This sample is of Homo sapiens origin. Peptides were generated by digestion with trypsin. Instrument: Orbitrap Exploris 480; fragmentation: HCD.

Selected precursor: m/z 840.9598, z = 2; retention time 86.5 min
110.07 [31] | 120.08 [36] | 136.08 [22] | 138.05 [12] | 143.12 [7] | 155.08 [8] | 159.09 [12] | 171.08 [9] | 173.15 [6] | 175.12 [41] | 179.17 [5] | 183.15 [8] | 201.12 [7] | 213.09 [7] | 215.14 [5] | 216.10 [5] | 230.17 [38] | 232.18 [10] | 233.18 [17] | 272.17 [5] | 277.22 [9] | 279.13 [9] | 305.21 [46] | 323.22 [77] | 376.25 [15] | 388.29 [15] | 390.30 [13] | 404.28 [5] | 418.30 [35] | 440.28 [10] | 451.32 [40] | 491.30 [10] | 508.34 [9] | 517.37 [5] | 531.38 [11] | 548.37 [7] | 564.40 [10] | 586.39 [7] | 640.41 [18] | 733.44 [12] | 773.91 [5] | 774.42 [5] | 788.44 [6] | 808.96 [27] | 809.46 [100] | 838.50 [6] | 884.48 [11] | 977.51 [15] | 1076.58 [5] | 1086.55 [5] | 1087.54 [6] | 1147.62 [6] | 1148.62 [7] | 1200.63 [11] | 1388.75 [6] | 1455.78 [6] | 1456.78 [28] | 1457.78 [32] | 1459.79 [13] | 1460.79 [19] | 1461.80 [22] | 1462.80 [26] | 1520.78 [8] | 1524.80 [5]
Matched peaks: [(175.12, "y1"), (305.21, "tag ion"), (390.30, "a1"), (418.30, "b1"), (531.38, "b2"), (640.41, "y6-CH4SO"), (733.44, "b4"), (808.96, "parent-CH4SO²⁺"), (884.48, "y8-CH4SO"), (977.51, "b6"), (1076.58, "b7"), (1086.55, "y10-CH4SO"), (1147.62, "b8"), (1148.62, "b8 iso1")]
ID: (+304.21)-LLSDEDVALM(+15.99)VR
Posterior probability: 90%
Modifications: a TMTpro tag on the N-terminus and oxidation on M10
Chemical formula: C66[13C]7H126N16[15N]2O24S
Error: -2.3 ppm
Intensity explained: 24%
Measured neutral mass: 1679.905 Da
Residues whose order the peaks leave open: S3-D4, E5-D6, L9-V11